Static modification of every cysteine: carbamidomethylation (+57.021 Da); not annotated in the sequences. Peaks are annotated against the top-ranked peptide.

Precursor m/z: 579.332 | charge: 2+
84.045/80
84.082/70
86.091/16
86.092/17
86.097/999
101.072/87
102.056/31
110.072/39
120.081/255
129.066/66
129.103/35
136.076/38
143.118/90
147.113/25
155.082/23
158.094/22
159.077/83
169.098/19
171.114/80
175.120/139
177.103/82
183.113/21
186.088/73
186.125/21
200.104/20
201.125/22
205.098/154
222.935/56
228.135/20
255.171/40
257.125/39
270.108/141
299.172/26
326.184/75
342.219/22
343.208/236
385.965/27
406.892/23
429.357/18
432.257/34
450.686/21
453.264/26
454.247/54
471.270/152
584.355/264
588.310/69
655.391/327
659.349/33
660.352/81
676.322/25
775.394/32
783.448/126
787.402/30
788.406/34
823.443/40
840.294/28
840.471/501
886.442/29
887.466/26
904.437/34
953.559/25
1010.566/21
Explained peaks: 175.120: y1 +R; 343.208: y3 +PA; 471.270: y4 +Q; 584.355: y5 +I; 655.391: y6 +A; 783.448: y7 +Q; 840.471: y8 +G; 953.559: y9 +I; 1010.566: y10 +G; 205.098: b2 +FG; 158.094: y1-NH3; 326.184: y3-NH3; 454.247: y4-NH3; 823.443: y8-NH3; 177.103: a2; 143.118: internal GI-CO; 169.098: internal PA; 171.114: internal GI; 186.088: internal GQ; 200.104: internal QA; 228.135: internal GIG; 257.125: internal GQA; 299.172: internal IGQ; 84.045: imm(Q-NH3); 86.097: imm(L/I); 101.072: imm(Q); 120.081: imm(F)
Peptide: FGIGQAIQPAR (90%)
Calculated monoisotopic mass: 1156.6353 Da
Bonds covered: 9 of 10
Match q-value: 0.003
Protein match: 60S ribosomal protein L8 (SMACR_03419, A0A8S8ZCL8)
Position in protein: 37-47
Organism: Sordaria macrospora
Neutral mass: 1156.649 Da

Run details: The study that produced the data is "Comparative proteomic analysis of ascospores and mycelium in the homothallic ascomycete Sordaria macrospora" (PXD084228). The biological source of the sample is Sordaria macrospora. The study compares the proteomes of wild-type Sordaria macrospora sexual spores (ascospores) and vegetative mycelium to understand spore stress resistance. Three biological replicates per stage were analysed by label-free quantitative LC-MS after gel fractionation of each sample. The sample: genotype: wild type; medium: SWG medium. The peptides come from proteins digested with trypsin. Which instrument and fragmentation? Q Exactive HF and HCD.